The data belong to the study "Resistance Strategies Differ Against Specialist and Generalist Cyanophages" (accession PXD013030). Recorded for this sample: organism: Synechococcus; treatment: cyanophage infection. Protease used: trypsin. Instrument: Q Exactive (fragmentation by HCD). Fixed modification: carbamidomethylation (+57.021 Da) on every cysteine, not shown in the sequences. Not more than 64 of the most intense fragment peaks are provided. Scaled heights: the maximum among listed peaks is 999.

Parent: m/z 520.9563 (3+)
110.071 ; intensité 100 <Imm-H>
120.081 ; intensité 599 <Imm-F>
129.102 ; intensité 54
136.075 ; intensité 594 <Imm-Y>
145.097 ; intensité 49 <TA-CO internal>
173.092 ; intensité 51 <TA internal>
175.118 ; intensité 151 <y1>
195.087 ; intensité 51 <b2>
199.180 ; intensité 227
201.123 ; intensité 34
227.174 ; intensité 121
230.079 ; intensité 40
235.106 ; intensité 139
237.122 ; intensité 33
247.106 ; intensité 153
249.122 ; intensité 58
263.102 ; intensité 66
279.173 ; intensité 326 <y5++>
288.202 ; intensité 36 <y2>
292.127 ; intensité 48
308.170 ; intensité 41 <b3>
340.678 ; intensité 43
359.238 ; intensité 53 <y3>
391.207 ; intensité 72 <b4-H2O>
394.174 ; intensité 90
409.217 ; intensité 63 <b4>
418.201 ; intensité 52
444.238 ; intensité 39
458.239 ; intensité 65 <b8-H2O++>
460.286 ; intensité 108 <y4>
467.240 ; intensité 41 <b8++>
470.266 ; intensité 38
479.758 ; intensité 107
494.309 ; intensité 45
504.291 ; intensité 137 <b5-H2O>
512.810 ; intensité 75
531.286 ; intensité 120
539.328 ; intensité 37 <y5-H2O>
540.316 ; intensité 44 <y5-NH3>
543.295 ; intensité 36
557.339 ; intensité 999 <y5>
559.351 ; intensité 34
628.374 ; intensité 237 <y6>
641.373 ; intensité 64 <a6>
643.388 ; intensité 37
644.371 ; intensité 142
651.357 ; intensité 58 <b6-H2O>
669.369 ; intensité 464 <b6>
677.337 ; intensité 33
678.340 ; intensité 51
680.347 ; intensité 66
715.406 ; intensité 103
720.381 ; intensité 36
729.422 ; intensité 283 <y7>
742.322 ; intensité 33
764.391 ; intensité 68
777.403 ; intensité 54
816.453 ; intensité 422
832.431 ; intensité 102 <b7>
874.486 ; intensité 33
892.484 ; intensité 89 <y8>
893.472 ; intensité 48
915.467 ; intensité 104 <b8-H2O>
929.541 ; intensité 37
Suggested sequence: HGITIFYTAPTAIR
Assignment confidence: 0.99
Mods: none | Calculated monoisotopic mass: 1559.8460 Da | Matched intensity: 64% | Cleavages seen: 11 of 13 | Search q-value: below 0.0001 | Observed mass: 1559.847 Da | Residues the ladder does not order: H1-G2, I5-F6